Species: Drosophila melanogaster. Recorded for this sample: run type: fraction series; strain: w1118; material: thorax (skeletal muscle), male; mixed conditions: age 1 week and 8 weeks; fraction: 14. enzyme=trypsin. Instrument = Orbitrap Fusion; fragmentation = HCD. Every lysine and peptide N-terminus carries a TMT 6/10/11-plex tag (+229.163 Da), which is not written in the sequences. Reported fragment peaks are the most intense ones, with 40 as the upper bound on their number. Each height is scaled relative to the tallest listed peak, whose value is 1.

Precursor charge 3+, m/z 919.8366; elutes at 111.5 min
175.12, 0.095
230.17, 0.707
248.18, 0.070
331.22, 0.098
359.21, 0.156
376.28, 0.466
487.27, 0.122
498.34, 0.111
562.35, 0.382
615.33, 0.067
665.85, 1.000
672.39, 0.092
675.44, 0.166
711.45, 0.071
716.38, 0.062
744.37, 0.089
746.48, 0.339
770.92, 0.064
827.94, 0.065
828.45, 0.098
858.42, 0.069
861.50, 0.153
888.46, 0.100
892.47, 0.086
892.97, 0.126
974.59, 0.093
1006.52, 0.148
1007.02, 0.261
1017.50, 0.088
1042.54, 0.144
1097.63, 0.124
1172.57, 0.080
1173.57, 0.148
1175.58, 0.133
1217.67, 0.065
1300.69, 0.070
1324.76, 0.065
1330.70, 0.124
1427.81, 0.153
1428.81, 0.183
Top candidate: EQQENKDPLNELDALWK (0.99)
Elemental formula: C114[13C]12H200N27[15N]3O38
Precursor mass error: -2.7 ppm
Intensity explained: 79%
Protein: SD03094p (mop, Q960G3)
Taxon: Drosophila melanogaster
Precursor neutral mass: 2756.488 Da
Order not shown by the fragments: K6-D7, P8-L9
Matched peaks:
y1	376.28
y2	562.35
y3	675.44
y4	746.48
y5	861.50
y6	974.59
y8	1217.67
y10	1427.81
b1	359.21
b2	487.27
b3	615.33
b4	744.37
b5	858.42
b7	1330.70
b7²⁺	665.85
b9²⁺	770.92
b10²⁺	827.94
b11²⁺	892.47
b13²⁺	1006.52
a1	331.22
a4	716.38
whole tag	230.17
b10²⁺ 13C	828.45
b11²⁺ 13C	892.97
b13²⁺ 13C	1007.02
y10 13C	1428.81